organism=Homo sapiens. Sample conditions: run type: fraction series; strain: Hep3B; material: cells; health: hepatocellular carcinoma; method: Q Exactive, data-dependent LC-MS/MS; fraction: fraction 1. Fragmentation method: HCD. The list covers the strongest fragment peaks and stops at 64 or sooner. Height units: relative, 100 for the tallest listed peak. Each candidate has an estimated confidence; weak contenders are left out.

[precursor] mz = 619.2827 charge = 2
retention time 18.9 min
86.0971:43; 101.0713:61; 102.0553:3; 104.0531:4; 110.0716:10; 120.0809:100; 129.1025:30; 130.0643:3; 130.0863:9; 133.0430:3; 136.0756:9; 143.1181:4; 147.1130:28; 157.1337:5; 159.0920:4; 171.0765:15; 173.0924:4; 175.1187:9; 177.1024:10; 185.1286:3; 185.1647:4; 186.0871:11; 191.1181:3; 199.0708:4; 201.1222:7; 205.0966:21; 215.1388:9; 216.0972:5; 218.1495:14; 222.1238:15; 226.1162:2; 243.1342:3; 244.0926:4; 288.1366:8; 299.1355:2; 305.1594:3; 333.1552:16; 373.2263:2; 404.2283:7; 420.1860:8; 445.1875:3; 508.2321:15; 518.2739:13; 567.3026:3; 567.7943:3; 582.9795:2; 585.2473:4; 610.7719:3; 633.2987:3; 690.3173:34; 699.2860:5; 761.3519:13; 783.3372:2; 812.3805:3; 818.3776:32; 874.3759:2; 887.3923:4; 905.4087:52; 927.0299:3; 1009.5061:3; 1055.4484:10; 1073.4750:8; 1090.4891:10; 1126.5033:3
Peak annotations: 120.08 = imm F; 101.07 = imm Q; 905.41 = y9; 690.32 = y6; 818.38 = y8; 129.10 = y1-H2O; 147.11 = y1; 205.10 = b2; 333.16 = b3; 508.23 = y10-H2O^2; 218.15 = y2; 761.35 = y7; 518.27 = y4; 186.09 = internal GQ; 177.10 = a2; 1090.49 = y11; 130.09 = y1-NH3; 420.19 = b4; 404.23 = y3; 201.12 = y2-NH3; 216.10 = internal QS; 159.09 = imm W; 887.39 = y9-H2O; 244.09 = internal AGN[+0.9840]; 305.16 = a3; 633.30 = y5; 610.77 = p-NH3^2
Peptide: FGQSGAGN[+0.9840]NWAK
Probability correct: 95%
PTMs: deamidation on N8; Chemical formula: C54H76N16O18; Bonds covered: 11 of 11; Precursor neutral mass: 1236.551 Da; Residues the ladder does not order: none